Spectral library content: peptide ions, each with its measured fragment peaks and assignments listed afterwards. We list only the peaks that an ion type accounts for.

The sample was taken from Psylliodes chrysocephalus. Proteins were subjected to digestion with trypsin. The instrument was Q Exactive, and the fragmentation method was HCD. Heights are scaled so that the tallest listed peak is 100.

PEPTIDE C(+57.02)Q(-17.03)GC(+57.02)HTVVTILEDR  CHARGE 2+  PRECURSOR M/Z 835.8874
175.119 52 y1
272.070 11 b2
290.146 35 y2
329.092 8 b3
419.190 14 y3
532.273 31 y4
582.821 18 y10-H2O++
591.827 32 y10++
598.186 31 a5
626.183 40 b5
645.359 15 y5
699.236 8 a6
700.353 10 y12++
709.217 14 b6-H2O
727.228 40 b6
746.405 53 y6
808.282 20 b7-H2O
826.880 100 precursor-H2O++
845.472 70 y7
925.365 29 b8
944.541 55 y8
1008.402 13 b9-H2O
1026.422 9 b9
1045.591 75 y9
1121.497 15 b10-H2O
1182.643 18 y10
1496.656 8 b13
Conf.: fairly confident, 90%

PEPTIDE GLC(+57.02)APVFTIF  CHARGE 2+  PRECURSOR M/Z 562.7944
86.097 100 immonium L/I
120.081 50 immonium F
133.043 14 immonium C(cam)
143.118 27 a2
166.086 51 y1
169.134 7 int. PV-CO
171.113 15 b2
187.144 15 int. TI-CO
197.128 8 int. PV
215.139 9 int. TI
221.129 1 int. FT-CO
231.113 9 int. FT-H2O
232.075 5 int. C(+57.02)A
249.122 1 int. FT
268.165 1 int. APV
279.170 16 y2
331.143 16 b3
344.196 13 int. PVF
402.183 7 b4
428.194 4 int. C(+57.02)APV
445.245 8 int. PVFT
499.231 2 b5
570.305 2 a6
598.300 12 b6
745.370 10 b7
818.419 3 a8
828.401 7 b8-H2O
846.418 6 b8
Conf.: confident, 99%